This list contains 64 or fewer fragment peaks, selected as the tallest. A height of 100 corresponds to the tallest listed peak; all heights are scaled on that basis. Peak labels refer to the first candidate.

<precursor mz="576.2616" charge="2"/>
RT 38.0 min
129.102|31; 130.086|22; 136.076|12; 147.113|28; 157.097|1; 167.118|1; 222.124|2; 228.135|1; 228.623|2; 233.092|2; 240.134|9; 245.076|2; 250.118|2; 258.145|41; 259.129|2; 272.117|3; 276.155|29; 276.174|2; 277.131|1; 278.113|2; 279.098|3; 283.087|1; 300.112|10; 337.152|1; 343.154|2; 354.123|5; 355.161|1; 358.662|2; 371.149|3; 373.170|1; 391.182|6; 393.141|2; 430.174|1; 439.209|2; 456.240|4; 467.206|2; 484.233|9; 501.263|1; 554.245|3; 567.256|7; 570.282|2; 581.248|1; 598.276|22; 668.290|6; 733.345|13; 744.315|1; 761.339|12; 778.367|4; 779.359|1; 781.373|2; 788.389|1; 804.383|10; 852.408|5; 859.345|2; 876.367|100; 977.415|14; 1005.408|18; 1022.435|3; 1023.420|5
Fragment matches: 147.113 -> y1 | 276.155 -> y2 | 391.182 -> y3 | 554.245 -> y4 | 668.290 -> y5 | 781.373 -> y6 | 852.408 -> y7 | 300.112 -> b2 | 371.149 -> b3 | 484.233 -> b4 | 598.276 -> b5 | 761.339 -> b6 | 876.367 -> b7 | 1005.408 -> b8 | 129.102 -> y1-H2O | 130.086 -> y1-NH3 | 258.145 -> y2-H2O | 259.129 -> y2-NH3 | 373.170 -> y3-H2O | 283.087 -> b2-NH3 | 354.123 -> b3-NH3 | 467.206 -> b4-NH3 | 581.248 -> b5-NH3 | 744.315 -> b6-NH3 | 859.345 -> b7-NH3 | 430.174 -> b7-NH3^2 | 272.117 -> a2 | 343.154 -> a3 | 456.240 -> a4 | 570.282 -> a5 | 733.345 -> a6 | 977.415 -> a8 | 567.256 -> prec-H2O^2 | 228.135 -> internal IN | 245.076 -> internal DE | 250.118 -> internal NY-CO | 278.113 -> internal NY | 279.098 -> internal YD | 393.141 -> internal NYD | 136.076 -> immonium Y
Interpretation: C[Pyro-carbamidomethyl]RAINYDEK
Probability: 0.75

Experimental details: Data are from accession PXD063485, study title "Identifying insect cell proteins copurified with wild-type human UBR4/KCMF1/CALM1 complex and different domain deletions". The biological material was derived from Trichoplusia ni. Sample details: strain: High Five cells; material: purified recombinant human UBR4/KCMF1/CALM1 complex with copurified insect proteins; extract: HisTrap affinity and size-exclusion purification. enzyme=trypsin. Fragment spectra were generated by HCD and measured on Orbitrap Exploris 480.